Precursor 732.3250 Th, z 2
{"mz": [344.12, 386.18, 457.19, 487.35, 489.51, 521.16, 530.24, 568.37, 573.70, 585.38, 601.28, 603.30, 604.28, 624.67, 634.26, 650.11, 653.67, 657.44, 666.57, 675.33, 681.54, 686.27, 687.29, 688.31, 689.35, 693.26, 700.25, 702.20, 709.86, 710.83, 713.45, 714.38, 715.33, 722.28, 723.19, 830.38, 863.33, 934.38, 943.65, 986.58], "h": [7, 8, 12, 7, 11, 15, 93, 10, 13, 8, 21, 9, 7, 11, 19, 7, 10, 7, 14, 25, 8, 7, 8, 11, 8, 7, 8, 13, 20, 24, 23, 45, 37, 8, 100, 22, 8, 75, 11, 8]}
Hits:
1. (+43.01)-AYDQIDNAPEER, probability 0.90
Modified residues: carbamylation on the N-terminus
Elemental formula: C60H90N18O25
Theoretical neutral mass: 1462.6325 Da
Error: +2.0 ppm
From protein: Elongation factor Tu (tuf, A0A1E7YQP0)
Position in protein: 46-57
Order taken from the database: Y2-Q4, P9-R12
Ion assignments: 521.16 [b4+], 530.24 [y4+], 601.28 [y5+], 634.26 [b5+], 675.33 [y11++], 715.33 [y6+], 723.19 [prec-H2O++], 830.38 [y7+], 863.33 [b7+], 934.38 [b8+]

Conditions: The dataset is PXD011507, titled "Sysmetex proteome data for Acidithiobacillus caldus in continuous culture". Organism(s): Acidithiobacillus caldus. Reference proteome of the acidophilic sulfur-oxidising bacterium Acidithiobacillus caldus grown axenically in continuous culture, part of a biomining project studying planktonic and biofilm cells of single and mixed acidophile cultures on chalcopyrite. Experimental condition: strain: DSM 8584; genome: GCF_000175575.2; setting: axenic continuous culture, 38 °C; medium: Mackintosh basal salt medium with 5 mM potassium tetrathionate, pH 2.0. Protein cleavage by trypsin. Peptides were fragmented with CID and the spectra were recorded on LTQ Orbitrap Elite. Fragment masses are of low resolution, good to about 0.5 m/z.